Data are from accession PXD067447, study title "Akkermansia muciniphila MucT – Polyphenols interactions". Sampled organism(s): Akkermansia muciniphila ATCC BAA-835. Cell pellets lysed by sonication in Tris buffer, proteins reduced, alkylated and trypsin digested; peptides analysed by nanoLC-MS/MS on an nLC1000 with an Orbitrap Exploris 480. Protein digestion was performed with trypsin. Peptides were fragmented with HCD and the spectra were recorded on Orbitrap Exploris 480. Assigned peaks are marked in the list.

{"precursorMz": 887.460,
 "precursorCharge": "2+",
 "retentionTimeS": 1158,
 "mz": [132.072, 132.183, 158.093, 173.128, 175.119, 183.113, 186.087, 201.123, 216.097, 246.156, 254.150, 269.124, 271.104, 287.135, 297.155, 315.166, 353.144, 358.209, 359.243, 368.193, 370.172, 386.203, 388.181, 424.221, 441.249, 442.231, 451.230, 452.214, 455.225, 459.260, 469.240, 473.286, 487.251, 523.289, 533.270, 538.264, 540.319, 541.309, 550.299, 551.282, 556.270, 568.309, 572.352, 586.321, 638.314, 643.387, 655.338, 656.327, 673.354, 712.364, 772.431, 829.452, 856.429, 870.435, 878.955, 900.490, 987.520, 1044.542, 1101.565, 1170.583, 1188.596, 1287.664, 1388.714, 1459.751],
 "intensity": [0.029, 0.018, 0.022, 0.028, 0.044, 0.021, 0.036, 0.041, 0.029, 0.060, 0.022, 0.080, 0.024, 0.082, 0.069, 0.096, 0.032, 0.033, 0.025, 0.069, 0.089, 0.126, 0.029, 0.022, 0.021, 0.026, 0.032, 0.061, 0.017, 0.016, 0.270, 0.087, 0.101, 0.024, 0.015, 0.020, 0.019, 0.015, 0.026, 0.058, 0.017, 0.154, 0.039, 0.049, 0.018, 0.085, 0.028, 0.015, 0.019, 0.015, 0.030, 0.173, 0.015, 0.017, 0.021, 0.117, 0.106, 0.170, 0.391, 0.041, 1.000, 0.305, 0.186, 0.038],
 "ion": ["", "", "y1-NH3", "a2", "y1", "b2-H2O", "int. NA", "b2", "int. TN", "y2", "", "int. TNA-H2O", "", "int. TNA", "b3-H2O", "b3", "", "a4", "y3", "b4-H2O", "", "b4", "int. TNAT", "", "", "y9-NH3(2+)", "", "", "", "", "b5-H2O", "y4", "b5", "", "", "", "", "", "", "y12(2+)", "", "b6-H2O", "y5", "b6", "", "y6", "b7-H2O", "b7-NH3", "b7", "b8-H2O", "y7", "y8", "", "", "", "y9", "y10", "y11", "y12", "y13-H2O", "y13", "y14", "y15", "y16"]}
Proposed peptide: VTNATVSGGSAGEAVNIAR (very strong, 99%)
Mods: none
Molecular formula: C72H124N24O28
Monoisotopic mass: 1772.9017 Da
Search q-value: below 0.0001
Protein: NfeD-like C-terminal domain-containing protein (Amuc_1624, B2UM00)
Organism: Akkermansia muciniphila
Measured neutral mass: 1772.905 Da
Order not fixed by the main ion series: V1-T2